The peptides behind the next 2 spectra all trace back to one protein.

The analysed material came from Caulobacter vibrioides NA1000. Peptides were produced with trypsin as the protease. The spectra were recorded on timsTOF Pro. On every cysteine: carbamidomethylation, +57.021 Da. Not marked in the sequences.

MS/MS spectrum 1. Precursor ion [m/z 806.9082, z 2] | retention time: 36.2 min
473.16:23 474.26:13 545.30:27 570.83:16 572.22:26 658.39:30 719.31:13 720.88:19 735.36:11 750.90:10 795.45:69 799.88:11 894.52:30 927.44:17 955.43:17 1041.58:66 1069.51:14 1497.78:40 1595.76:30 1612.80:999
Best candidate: DGGQDVFVHIAAVER
Match confidence: near certain
Lower-ranked matches: -
Explained peaks: y4 = 474.26, y5 = 545.30, y6 = 658.39, y7 = 795.45, y8 = 894.52, y9 = 1041.58, y10++ = 570.83, y13++ = 720.88, y14 = 1497.78, b5 = 473.16, b6 = 572.22, b7 = 719.31, b9 = 955.43, a9 = 927.44, precursor = 1612.80

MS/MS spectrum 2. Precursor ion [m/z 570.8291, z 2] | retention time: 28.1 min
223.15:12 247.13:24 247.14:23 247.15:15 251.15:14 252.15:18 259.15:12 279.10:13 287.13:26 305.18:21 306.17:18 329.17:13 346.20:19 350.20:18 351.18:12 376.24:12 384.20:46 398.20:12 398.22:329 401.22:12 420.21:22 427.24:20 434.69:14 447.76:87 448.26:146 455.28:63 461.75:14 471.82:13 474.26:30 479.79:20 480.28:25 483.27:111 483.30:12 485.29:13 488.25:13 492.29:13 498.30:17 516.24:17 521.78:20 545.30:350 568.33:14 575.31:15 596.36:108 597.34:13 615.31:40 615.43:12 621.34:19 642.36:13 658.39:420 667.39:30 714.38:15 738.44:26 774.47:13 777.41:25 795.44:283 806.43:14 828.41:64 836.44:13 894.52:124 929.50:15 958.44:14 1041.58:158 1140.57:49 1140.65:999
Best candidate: VFVHIAAVER
Match confidence: near certain
Lower-ranked matches: -
Explained peaks: y4 = 474.26, y5 = 545.30, y6 = 658.39, y7 = 795.44, y7++ = 398.22, y8 = 894.52, y8++ = 447.76, y9 = 1041.58, b2 = 247.15, b4 = 483.27, b5 = 596.36, b6 = 667.39, b7 = 738.44, y2-NH3 = 287.13, a4 = 455.28, precursor = 1140.65, internal-HI = 251.15

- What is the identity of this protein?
  Cold shock protein (cspC, D9HP82).

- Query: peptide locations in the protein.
  DGGQDVFVHIAAVER (22-36), VFVHIAAVER (27-36).

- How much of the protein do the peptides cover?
  Coverage = 15/176 residues = 9%.